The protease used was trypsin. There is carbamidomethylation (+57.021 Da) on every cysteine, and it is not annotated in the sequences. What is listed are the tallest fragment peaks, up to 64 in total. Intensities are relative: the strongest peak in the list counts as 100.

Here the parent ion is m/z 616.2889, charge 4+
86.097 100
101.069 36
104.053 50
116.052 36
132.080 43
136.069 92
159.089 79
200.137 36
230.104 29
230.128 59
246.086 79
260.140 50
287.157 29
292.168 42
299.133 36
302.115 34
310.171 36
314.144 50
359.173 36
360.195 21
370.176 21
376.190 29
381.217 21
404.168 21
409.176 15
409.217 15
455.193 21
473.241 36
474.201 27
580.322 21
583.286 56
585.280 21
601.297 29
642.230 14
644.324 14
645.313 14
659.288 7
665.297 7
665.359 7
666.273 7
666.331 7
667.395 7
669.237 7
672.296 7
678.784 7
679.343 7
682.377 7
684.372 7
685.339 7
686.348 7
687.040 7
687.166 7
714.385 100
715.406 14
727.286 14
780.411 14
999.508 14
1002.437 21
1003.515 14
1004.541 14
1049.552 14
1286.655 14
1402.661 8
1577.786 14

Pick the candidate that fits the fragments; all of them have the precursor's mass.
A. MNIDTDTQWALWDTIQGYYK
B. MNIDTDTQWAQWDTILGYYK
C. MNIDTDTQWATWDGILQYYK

Answer C: MNIDTDTQWATWDGILQYYK. Series b and y, matched ions: 7 for A, 7 for B and 10 for C.

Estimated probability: 0.99
Peaks accounted for:
* 310.17 = y2
* 473.24 = y3
* 601.30 = y4
* 714.39 = y5
* 999.51 = y8
* 1286.66 = y10
* 679.34 = y11(2+)
* 246.09 = b2
* 359.17 = b3
* 474.20 = b4
* 292.17 = y2-18
* 583.29 = y4-18
* 455.19 = internal QYY
* 86.10 = imm. L/I
* 101.07 = imm. Q
* 104.05 = imm. M